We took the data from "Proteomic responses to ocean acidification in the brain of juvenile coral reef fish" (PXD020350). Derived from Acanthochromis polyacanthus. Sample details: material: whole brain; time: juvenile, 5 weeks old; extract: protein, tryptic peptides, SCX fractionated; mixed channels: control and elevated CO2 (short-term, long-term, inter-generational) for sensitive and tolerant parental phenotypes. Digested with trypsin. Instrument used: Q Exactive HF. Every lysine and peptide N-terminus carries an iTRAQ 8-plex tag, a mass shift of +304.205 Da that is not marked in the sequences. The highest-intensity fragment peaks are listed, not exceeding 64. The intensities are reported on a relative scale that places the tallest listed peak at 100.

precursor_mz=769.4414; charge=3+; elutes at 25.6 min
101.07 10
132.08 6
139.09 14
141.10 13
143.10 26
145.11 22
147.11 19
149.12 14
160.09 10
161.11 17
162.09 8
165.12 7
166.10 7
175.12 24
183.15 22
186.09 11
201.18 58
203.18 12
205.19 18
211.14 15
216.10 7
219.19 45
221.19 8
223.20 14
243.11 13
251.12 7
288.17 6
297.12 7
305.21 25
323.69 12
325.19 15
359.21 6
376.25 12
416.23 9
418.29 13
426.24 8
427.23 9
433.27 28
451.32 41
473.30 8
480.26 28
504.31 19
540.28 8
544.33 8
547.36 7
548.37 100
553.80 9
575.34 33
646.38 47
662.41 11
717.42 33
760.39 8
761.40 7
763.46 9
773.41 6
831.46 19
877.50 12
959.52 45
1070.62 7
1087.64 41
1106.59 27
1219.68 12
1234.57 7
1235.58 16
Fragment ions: {"y1+": 451.32, "y2+": 548.37, "y3+": 662.41, "y4+": 763.46, "y5+": 877.50, "y7+": 1087.64, "y7++": 544.33, "b1+": 433.27, "b2+": 504.31, "b3+": 575.34, "b4+": 646.38, "b5+": 717.42, "b6+": 831.46, "b7+": 959.52, "b8+": 1106.59, "b9+": 1219.68, "y7-NH3+": 1070.62, "IP-CO internal": 183.15, "AN internal": 186.09, "IP internal": 211.14, "NT internal": 216.10, "NQ internal": 243.11, "PLN internal": 325.19, "PLNT internal": 426.24, "PLNTN internal": 540.28, "imm. Q": 101.07, "whole tag": 305.21}
Rank 1: QAAAANQFIPLNTNPK [99%]
PTMs: only the fixed ones; Calculated mass: 2305.3004 Da; Precursor mass error: +0.9 ppm; Intensity explained: 54%; Cleavages seen: 14 of 15; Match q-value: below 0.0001; Residues the ladder does not order: P10-L11